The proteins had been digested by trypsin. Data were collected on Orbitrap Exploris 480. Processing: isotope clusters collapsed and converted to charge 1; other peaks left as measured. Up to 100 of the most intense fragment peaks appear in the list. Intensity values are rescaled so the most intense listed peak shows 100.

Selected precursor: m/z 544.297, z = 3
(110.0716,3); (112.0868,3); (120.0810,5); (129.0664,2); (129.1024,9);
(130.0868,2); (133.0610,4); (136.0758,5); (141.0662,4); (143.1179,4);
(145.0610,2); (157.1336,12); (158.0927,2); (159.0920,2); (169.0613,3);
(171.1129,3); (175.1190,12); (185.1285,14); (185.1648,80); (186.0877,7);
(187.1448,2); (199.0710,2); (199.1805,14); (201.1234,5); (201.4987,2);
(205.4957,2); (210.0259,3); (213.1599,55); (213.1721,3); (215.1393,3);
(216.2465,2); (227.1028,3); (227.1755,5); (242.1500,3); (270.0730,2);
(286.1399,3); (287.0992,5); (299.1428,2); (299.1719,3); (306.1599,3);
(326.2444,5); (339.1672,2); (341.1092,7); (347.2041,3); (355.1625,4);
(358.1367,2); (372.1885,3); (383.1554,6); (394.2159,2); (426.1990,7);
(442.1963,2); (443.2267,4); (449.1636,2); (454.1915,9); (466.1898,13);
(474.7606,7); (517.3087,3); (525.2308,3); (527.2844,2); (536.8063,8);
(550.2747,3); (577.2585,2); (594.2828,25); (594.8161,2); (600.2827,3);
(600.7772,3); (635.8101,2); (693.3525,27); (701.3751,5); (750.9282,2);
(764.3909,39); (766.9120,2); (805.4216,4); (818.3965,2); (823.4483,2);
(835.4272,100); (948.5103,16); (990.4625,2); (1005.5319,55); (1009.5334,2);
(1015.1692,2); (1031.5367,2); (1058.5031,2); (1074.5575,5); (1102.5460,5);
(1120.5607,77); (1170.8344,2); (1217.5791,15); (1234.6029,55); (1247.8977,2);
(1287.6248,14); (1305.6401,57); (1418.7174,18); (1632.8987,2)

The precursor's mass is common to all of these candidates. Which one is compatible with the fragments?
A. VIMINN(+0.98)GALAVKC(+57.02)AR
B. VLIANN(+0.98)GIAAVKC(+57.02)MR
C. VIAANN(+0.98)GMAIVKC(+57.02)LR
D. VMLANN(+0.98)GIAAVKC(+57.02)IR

(B)
Matched b and y ion counts: 3 for A, 16 for B, 3 for C and 1 for D.

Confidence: fairly confident
Peaks accounted for: immonium R-NH3 112.0868, int GI-CO 143.1179, int IA-CO 157.1336, y1-NH3+ 158.0927, int GI 171.1129, y1+ 175.1190, int IA 185.1285, a2+ 185.1648, int AN 186.0877, int LI-CO 199.1805, b2+ 213.1599, int LI 227.1755, int GIA 242.1500, int N(+0.98)GI 286.1399, int NN(+0.98)G 287.0992, int IAN 299.1719, y2+ 306.1599, b3+ 326.2444, int ANN(+0.98)G 358.1367, y3-NH3+ 449.1636, y3+ 466.1898, y8++ 474.7606, y4-NH3+ 577.2585, y4+ 594.2828, y5+ 693.3525, y6+ 764.3909, y7-NH3+ 818.3965, y7+ 835.4272, y8+ 948.5103, y9+ 1005.5319, y10+ 1120.5607, y11-NH3+ 1217.5791, y11+ 1234.6029, y12+ 1305.6401, y13+ 1418.7174